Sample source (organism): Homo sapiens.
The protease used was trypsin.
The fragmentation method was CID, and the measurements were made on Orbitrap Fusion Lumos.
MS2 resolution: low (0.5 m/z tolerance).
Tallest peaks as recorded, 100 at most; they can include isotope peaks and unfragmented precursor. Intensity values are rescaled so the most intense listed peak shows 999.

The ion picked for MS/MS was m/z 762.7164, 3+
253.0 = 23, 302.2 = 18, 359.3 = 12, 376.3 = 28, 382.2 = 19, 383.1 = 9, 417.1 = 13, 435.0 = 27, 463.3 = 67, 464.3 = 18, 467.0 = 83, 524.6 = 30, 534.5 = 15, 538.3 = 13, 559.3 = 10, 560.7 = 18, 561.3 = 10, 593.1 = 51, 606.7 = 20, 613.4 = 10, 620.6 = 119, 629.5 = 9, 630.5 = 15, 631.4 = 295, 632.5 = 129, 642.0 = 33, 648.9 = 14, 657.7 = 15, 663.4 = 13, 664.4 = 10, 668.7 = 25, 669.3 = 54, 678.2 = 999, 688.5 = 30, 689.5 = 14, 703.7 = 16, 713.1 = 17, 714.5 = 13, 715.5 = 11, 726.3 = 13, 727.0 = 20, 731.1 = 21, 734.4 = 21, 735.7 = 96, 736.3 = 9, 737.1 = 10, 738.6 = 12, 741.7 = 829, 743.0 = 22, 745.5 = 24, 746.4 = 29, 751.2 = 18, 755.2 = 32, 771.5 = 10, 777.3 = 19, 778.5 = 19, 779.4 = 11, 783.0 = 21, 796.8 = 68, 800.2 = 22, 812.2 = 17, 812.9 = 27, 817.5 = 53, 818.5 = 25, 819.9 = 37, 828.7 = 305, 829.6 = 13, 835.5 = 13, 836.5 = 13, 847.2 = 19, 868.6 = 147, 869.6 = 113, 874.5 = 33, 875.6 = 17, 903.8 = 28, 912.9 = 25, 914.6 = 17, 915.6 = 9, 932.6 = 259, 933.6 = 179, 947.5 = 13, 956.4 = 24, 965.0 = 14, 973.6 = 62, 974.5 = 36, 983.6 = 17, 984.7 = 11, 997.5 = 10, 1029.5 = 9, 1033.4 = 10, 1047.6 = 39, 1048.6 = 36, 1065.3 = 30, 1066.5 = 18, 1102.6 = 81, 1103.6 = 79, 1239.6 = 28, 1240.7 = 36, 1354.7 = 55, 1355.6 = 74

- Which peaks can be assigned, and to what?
  678.2 b10++
828.7 b13++
631.4 y4
932.6 y7
933.6 y7 iso1
632.5 y4 iso1
620.6 b9++
735.7 y12++
467.0 y7++
1102.6 b8
463.3 y2
973.6 b7
1354.7 b10
593.1 y9++
1047.6 y8
974.5 b7 iso1
874.5 b6
688.5 b4
376.3 y1
1239.6 b9
800.2 y13++
464.3 y2 iso1
875.6 b6 iso1
689.5 b4 iso1

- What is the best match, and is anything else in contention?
  (tmt)-ETVEEGVEHDPGM(ox)PASK(tmt), confident, 99%